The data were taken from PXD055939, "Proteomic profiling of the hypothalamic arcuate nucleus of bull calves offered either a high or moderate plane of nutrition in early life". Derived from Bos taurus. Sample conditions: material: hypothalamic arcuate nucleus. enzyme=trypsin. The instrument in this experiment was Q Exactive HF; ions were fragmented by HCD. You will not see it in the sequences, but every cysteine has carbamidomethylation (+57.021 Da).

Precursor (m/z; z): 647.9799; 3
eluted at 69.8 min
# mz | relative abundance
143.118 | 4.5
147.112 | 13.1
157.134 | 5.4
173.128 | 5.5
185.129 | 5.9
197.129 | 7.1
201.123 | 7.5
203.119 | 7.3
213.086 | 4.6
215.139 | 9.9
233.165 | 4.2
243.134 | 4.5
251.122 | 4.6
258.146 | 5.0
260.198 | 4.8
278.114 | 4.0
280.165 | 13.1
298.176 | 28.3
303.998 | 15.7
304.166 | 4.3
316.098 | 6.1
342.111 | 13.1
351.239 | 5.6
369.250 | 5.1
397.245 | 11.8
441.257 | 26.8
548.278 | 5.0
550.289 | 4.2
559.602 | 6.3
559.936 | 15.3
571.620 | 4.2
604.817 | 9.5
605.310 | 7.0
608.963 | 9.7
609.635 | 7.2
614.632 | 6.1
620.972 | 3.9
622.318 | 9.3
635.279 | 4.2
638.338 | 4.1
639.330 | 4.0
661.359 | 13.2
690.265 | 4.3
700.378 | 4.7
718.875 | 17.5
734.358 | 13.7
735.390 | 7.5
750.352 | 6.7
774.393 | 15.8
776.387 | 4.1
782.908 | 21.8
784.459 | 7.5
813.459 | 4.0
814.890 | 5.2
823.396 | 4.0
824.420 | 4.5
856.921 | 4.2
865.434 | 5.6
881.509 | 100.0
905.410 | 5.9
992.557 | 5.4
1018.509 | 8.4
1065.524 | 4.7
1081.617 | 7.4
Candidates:
  ETM[Oxidation]QDLNDRLASYLEK (good)
Calculated monoisotopic mass: 1940.9150 Da | Backbone bonds with an ion: 6 of 15 | From protein: KRT18 protein (KRT18, A6H7D3) | Species: Bos taurus | Measured neutral mass: 1940.918 Da
Annotated peaks: 147.11: y1+, 639.33: y5+, 604.82: y10++, 661.36: y11++, 718.88: y12++, 782.91: y13++, 258.15: y2-H2O+, 622.32: y5-NH3+, 774.39: y13-NH3++, 213.09: b2-H2O+